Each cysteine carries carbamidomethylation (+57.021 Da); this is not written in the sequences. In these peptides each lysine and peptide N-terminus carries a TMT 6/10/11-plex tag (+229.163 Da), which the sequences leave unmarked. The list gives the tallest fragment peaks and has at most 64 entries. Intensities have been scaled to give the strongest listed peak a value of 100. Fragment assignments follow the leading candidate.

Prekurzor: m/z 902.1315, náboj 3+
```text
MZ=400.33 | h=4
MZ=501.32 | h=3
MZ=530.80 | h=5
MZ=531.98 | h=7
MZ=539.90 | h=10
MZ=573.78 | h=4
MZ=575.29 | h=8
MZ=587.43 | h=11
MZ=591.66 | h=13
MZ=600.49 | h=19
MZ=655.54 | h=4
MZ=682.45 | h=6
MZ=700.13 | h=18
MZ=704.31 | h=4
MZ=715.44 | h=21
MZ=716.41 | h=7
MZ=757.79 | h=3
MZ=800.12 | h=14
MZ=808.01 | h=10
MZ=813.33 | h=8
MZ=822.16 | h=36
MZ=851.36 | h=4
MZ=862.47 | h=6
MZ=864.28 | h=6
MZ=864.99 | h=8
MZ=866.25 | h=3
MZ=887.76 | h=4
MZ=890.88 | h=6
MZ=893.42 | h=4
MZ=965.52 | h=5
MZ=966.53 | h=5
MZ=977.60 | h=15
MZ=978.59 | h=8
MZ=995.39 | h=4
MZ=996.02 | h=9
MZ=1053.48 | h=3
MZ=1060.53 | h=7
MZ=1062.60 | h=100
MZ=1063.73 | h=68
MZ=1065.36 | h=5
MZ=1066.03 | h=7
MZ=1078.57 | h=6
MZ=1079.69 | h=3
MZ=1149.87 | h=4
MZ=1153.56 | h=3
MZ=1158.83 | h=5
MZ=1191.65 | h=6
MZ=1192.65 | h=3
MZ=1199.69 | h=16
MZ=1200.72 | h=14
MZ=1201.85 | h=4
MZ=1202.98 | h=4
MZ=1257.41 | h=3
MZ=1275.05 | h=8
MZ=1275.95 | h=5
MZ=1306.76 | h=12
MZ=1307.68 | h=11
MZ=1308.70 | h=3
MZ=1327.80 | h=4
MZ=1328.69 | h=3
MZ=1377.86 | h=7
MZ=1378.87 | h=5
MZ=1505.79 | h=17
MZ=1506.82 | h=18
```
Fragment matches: 400.33 -> b2 | 501.32 -> b3 | 531.98 -> y9^2+ | 539.90 -> b8^2+ | 600.49 -> b4 | 700.13 -> y12^2+ | 704.31 -> y6 | 715.44 -> b5 | 716.41 -> b5 iso1 | 822.16 -> b13^2+ | 862.47 -> b6 | 965.52 -> y8 | 977.60 -> b7 | 978.59 -> b7 iso1 | 1060.53 -> b8-H2O | 1062.60 -> y9 | 1063.73 -> y9 iso1 | 1078.57 -> b8 | 1079.69 -> b8 iso1 | 1158.83 -> b19^2+ | 1191.65 -> b9 | 1192.65 -> b9 iso1 | 1199.69 -> y10 | 1200.72 -> y10 iso1 | 1306.76 -> b10 | 1307.68 -> b10 iso1 | 1327.80 -> y11 | 1328.69 -> y11 iso1 | 1377.86 -> b11 | 1378.87 -> b11 iso1 | 1505.79 -> b12 | 1506.82 -> b12 iso1
Candidate sequences:
* AVTVDFDTIDAQHPNFESVTLR (0.99)
Modifications: only the fixed ones
Molecular formula: C117[13C]4H187N30[15N]O39
Calculated mass: 2703.3707 Da
Precursor error: +0.7 ppm
Bonds covered: 15 of 21
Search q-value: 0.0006
From protein: Glycine--tRNA ligase 1 (PAPYR_6672, A0ABQ8UJW9)
Residues: 406-427
Observed mass: 2703.373 Da
Order taken from the database: A1-V2, N15-F16, E17-V19, T20-R22

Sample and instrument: The sample was prepared from Paratrimastix pyriformis. Sample details: material: cells; tmt channels: differential centrifugation subcellular fractions (LOPIT). Enzyme: trypsin. The peptide ions were fragmented by CID; the mass spectrometer was Orbitrap Fusion. Expect fragment mass errors of up to 0.5 m/z.